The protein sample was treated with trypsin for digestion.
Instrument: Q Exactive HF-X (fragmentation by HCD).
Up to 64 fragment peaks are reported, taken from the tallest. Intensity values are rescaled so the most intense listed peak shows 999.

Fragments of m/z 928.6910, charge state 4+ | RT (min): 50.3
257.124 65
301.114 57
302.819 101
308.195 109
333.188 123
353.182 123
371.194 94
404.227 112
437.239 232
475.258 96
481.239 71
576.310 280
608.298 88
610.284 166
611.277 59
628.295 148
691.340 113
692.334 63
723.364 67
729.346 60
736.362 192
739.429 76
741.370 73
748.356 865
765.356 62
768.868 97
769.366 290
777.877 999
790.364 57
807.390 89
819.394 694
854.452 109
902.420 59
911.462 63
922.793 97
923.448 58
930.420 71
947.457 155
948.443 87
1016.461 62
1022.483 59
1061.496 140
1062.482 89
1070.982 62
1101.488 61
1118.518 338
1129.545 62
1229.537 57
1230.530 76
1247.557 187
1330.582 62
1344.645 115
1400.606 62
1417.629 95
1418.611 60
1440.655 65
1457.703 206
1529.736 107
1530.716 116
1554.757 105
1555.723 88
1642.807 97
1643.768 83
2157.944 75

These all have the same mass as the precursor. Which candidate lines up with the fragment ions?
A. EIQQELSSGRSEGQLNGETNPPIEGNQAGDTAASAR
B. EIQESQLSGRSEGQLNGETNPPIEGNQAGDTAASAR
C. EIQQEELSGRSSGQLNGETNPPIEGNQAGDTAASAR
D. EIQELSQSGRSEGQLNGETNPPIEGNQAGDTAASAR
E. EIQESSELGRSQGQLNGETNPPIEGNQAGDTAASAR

EIQQELSSGRSEGQLNGETNPPIEGNQAGDTAASAR, listed as A. Looking at matched b and y ions, we get 24 for A, 22 for B, 22 for C, 22 for D and 22 for E.

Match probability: 0.99
Interpreted peaks: 257.124 int QQ | 301.114 int NGE | 308.195 int PPI | 333.188 y3 | 353.182 b3-H2O | 371.194 b3 | 404.227 y4 | 437.239 int PPIE | 475.258 y5 | 481.239 b4-H2O | 576.310 y6 | 608.298 b11++ | 610.284 b5-H2O | 611.277 b5-NH3 | 628.295 b5 | 691.340 y7 | 692.334 b13-H2O++ | 723.364 b6-H2O | 729.346 y15++ | 741.370 b6 | 748.356 y8 | 765.356 b14++ | 768.868 y16-H2O++ | 769.366 y16-NH3++ | 777.877 y16++ | 819.394 y9 | 930.420 y10-NH3 | 947.457 y10 | 1022.483 b19++ | 1061.496 y11 | 1070.982 b20-NH3++ | 1101.488 y12-NH3 | 1118.518 y12 | 1229.537 y13-H2O | 1230.530 y13-NH3 | 1247.557 y13 | 1344.645 b12 | 1440.655 y15-NH3 | 1457.703 y15 | 1529.736 b14 | 1554.757 y16 | 1642.807 b15